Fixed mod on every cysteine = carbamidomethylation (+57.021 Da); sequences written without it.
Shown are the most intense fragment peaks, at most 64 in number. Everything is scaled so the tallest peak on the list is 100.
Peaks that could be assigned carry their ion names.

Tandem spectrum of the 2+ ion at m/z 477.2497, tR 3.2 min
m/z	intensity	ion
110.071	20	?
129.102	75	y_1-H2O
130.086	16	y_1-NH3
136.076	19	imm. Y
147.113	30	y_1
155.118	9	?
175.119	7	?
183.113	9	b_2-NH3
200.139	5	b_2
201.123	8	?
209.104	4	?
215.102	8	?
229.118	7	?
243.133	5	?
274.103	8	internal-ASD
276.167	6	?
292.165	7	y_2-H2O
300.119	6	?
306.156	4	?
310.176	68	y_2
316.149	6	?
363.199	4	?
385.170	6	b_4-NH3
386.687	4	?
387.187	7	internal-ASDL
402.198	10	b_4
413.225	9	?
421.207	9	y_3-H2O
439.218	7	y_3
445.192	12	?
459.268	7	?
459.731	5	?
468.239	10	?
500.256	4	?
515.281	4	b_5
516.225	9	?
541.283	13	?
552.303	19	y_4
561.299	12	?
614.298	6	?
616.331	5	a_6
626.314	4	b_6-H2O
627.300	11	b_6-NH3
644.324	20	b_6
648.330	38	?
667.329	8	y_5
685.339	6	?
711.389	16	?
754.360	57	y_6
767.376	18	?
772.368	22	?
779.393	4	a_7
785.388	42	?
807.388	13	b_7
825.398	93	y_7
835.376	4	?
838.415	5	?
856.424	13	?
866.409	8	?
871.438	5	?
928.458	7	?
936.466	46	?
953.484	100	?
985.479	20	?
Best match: KASDLEYK (confidence 99%)
Modified residues: none | Chemical formula: C42H68N10O15 | Calculated monoisotopic mass: 952.4866 Da | Precursor error: -1.8 ppm | Bond coverage: 7 of 7 | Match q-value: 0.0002 | Observed mass: 952.485 Da
Further peaks fit a co-eluting peptide: IDSEGGVSANHTSR, charge 3, m/z 477.23; its peaks: 175.119 y_1; 229.118 b_2; 316.149 b_3; 363.199 y_3; 445.192 b_4; 500.256 y_4; 614.298 y_5; 685.339 y_6; 772.368 y_7; 871.438 y_8; 928.458 y_9; 985.479 y_10

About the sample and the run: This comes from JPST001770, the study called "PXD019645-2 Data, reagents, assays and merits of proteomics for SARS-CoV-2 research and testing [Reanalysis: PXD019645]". For digestion, trypsin was used. The spectra were recorded on Orbitrap Fusion Lumos.